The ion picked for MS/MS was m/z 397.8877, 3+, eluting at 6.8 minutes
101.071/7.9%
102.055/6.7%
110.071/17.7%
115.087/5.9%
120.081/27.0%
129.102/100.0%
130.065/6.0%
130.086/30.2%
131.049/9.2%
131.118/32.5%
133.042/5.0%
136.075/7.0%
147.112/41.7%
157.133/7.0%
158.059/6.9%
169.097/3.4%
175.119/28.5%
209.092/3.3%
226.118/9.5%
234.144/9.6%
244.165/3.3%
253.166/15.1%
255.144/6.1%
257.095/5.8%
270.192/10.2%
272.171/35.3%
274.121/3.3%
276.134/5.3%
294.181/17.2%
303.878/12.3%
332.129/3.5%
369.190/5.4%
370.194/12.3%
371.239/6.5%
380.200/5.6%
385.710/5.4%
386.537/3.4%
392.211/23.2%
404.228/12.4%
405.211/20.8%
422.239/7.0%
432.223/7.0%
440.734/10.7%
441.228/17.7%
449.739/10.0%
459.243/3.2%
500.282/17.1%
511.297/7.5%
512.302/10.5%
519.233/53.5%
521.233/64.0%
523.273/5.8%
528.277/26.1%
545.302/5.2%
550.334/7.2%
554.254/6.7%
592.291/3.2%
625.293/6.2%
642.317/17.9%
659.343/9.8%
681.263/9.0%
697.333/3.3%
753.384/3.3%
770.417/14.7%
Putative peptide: LREENKQFK [almost certain]
Modifications: none; Chemical formula: C52H86N16O16; Monoisotopic mass: 1190.6408 Da; Error: +0.4 ppm; Matched intensity: 52%; Protein: Vesicle-associated membrane protein-associated protein B/C (VAPB, O95292); Taxon: Homo sapiens; Measured neutral mass: 1190.641 Da; Residues the ladder does not order: L1-R2
Matched peaks: 147.112 y1+, 294.181 y2+, 422.239 y3+, 550.334 y4+, 270.192 b2+, 528.277 b4+, 642.317 b5+, 770.417 b6+, 385.710 b6++, 449.739 b7++, 523.273 b8++, 129.102 y1-H2O+, 130.086 y1-NH3+, 404.228 y3-H2O+, 405.211 y3-NH3+, 253.166 b2-NH3+, 625.293 b5-NH3+, 753.384 b6-NH3+, 440.734 b7-H2O++, 441.228 b7-NH3++, 371.239 a3+, 500.282 a4+, 392.211 p-NH3+++, 101.071 immonium Q, 102.055 immonium E, 120.081 immonium F

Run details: The sample was prepared from Homo sapiens. Sample details: material: right atrium biopsy; clinical group: mitral valve regurgitation; fraction: 3. Digested with trypsin. Instrument: Q Exactive (fragmentation by HCD).